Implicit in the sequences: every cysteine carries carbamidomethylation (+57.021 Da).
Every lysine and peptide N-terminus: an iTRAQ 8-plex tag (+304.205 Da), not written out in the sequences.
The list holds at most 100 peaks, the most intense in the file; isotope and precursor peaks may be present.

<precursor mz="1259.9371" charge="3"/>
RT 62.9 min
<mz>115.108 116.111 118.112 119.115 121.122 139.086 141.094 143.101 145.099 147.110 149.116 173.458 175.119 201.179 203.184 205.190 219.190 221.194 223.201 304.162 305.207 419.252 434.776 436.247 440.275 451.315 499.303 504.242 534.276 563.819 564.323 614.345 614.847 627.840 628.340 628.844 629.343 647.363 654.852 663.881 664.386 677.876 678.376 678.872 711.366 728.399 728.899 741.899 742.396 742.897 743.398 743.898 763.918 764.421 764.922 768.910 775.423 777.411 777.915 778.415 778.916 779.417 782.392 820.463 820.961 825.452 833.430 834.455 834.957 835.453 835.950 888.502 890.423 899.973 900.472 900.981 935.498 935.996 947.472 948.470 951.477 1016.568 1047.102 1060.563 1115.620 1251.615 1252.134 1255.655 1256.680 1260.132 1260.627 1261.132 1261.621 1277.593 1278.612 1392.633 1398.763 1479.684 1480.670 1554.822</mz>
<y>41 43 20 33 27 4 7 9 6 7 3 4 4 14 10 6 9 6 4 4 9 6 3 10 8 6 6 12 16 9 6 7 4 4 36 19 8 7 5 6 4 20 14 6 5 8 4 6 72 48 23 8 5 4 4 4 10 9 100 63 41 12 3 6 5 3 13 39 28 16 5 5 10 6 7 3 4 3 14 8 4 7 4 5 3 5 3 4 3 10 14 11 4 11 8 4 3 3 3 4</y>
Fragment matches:
- 1392.633: y12
- 436.247: b1
- 434.776: b2(2+)
- 499.303: b3(2+)
- 563.819: b4(2+)
- 1255.655: b5
- 628.340: b5(2+)
- 677.876: b6(2+)
- 742.396: b7(2+)
- 1554.822: b8
- 777.915: b8(2+)
- 834.455: b9(2+)
- 899.973: b10(2+)
- 935.498: b11(2+)
- 768.910: b8-H2O(2+)
- 825.452: b9-H2O(2+)
- 115.108: tag reporter
- 116.111: tag reporter
- 118.112: tag reporter
- 119.115: tag reporter
- 121.122: tag reporter
- 564.323: b4(2+) iso1
- 628.844: b5(2+) iso1
- 629.343: b5(2+) iso2
- 678.376: b6(2+) iso1
- 678.872: b6(2+) iso2
- 742.897: b7(2+) iso1
- 743.398: b7(2+) iso2
- 743.898: b7(2+) iso3
- 778.415: b8(2+) iso1
- 778.916: b8(2+) iso2
- 779.417: b8(2+) iso3
- 834.957: b9(2+) iso1
- 835.453: b9(2+) iso2
- 835.950: b9(2+) iso3
- 900.472: b10(2+) iso1
- 900.981: b10(2+) iso2
- 935.996: b11(2+) iso1
First choice: MKEEEVEALMAGQEDSNGCINYEGIISH[+15.9949]
Certainty: favoured
Observed mass: 3776.789 Da

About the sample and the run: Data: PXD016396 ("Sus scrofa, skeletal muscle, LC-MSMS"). Biological source: Sus scrofa domesticus. Digestion: trypsin. MS/MS on Orbitrap Fusion, fragmentation by HCD.